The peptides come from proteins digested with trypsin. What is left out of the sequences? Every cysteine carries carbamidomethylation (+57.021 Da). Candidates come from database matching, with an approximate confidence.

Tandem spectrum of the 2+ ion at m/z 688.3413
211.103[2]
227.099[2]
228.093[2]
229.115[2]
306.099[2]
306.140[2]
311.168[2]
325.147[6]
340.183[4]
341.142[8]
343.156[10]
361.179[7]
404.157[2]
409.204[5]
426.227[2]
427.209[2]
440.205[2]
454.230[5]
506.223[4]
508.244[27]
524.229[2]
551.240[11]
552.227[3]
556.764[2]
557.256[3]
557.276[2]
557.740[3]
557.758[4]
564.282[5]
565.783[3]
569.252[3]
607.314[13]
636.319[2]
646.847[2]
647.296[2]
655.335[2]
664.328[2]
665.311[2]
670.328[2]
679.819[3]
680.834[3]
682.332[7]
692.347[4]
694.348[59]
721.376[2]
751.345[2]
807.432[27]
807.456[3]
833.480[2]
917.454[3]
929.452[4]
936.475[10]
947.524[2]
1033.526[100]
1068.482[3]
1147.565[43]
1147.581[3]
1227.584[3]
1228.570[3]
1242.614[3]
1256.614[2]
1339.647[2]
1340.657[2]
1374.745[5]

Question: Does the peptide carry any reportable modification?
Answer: No modifications to list.

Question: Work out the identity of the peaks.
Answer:
361.179  y3+
508.244  y4+
607.314  y5+
694.348  y6+
807.432  y7+
936.475  y8+
1033.526  y9+
1147.581  y10+
229.115  b2+
343.156  b3+
440.205  b4+
569.252  b5+
682.332  b6+
565.783  y10-NH3++
211.103  b2-H2O+
325.147  b3-H2O+
551.240  b5-H2O+
552.227  b5-NH3+
664.328  b6-H2O+
665.311  b6-NH3+
751.345  b7-H2O+
679.819  precursor-NH3++
227.099  internal-PE
311.168  internal-VNP
340.183  internal-PEI
341.142  internal-NPE

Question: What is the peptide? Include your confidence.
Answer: EVNPEISVFEGR (0.99)

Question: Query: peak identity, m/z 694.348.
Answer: m/z 694.348 is due to y6+, that is, the last 6 residues (SVFEGR), charge 1+.

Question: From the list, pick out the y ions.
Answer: y3, y4, y5, y6, y7, y8, y9 and y10.